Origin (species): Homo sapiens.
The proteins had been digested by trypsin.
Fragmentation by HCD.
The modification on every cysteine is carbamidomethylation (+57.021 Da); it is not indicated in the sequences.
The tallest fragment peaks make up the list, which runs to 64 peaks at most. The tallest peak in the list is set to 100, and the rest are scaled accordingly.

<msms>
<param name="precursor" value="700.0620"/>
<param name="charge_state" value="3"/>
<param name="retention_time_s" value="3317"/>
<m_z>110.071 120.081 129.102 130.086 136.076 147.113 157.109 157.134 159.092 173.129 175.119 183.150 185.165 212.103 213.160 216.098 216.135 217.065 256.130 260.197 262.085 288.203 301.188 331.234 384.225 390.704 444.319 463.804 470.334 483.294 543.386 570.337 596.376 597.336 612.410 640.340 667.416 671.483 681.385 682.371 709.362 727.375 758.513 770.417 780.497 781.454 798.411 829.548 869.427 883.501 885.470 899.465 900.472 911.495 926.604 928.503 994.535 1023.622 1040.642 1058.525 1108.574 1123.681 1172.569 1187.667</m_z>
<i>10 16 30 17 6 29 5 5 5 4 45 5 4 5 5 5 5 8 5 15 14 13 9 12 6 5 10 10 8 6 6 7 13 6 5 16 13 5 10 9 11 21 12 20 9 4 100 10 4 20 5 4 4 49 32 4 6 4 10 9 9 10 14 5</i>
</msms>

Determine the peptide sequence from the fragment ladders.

Precursor record: m/z 700.0620 | charge 3+ | neutral mass 2097.164 Da.

y series, reading in from the C-terminus, initial value water plus a proton (19.018):
y1 147.113: +128.095 = K
y2 260.197: +113.084 = L/I
y3 331.234: +71.037 = A
y4 444.319: +113.085 = L/I
y5 543.386: +99.067 = V
y6 671.483: +128.097 = K
y7 758.513: +87.030 = S
y8 829.548: +71.035 = A
y9 926.604: +97.056 = P
y10 1040.642: +114.038 = N
Step from the last y ion to MH+: 1057.53 = an unassigned stretch

Reading from the N-terminal end, the b series starts at a proton (1.007):
b(n) 640.340: +639.333 = an unassigned stretch
b(n) 727.375: +87.035 = S
b(n) 798.411: +71.036 = A
b(n) 911.495: +113.084 = L/I
b(n) 1058.525: +147.030 = M(+15.99)
b(n) 1172.569: +114.044 = N

Result: <gap 639.333>SALM[Oxidation]NPASKVLALK, incomplete where a mass is shown. Any L could be I.

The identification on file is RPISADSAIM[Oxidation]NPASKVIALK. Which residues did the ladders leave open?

The gap of 639.333 is RPISAD, calculated 639.334.
The peptide's calculated mass is 2097.162 Da.

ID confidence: almost certain, 99%
Explained peaks:
b8	798.411
b9	911.495
b3-H2O^2	175.119
y9	926.604
y1-H2O	129.102
y1	147.113
b7	727.375
a9	883.501
a8	770.417
y1-NH3	130.086
b6	640.340
y2	260.197
b11	1172.569
int M[Oxidation]N	262.085
int PASKVI	596.376
y7	758.513
y3	331.234
b7-H2O	709.362
y10	1040.642
y4	444.319
y11-CH4SO	1123.681
y8	829.548
y9^2	463.804
b10	1058.525
b11-CH4SO	1108.574
y5	543.386
int PASK	384.225
b10-CH4SO	994.535
int PASKV	483.294
int SK	216.135
b8-H2O^2	390.704
y6	671.483
int VI	213.160
int NP	212.103
int PAS	256.130
y10-NH3	1023.622
int VI-CO	185.165